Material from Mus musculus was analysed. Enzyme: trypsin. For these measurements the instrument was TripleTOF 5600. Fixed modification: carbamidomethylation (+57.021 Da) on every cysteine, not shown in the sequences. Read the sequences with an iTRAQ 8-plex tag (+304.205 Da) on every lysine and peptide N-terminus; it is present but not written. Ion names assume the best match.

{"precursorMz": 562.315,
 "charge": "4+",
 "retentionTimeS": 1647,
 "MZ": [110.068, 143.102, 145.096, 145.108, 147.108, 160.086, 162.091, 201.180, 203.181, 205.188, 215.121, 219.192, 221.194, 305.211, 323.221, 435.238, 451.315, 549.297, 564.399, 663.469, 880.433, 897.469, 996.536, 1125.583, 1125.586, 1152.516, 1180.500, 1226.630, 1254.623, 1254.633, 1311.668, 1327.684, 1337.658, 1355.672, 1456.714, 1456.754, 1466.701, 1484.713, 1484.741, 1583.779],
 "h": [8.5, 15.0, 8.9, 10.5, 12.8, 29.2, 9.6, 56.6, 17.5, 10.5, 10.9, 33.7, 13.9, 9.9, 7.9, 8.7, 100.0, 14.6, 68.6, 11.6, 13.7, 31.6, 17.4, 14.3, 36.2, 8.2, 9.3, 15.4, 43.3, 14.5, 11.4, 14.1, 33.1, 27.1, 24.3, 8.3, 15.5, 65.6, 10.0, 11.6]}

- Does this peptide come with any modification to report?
  No, none.

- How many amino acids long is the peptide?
  The peptide has 14 residues.

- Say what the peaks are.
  {"y1": 451.315, "y2": 564.399, "y3": 663.469, "b5": 897.469, "b6": 996.536, "b7": 1125.583, "b8": 1254.623, "b9": 1355.672, "b10": 1484.713, "b11": 1583.779, "b9-H2O": 1337.658, "b10-H2O": 1466.701, "a8": 1226.630, "a10": 1456.714, "intact tag": 305.211}

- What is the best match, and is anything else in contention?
  - SGRYEVEETEVVIK: 0.99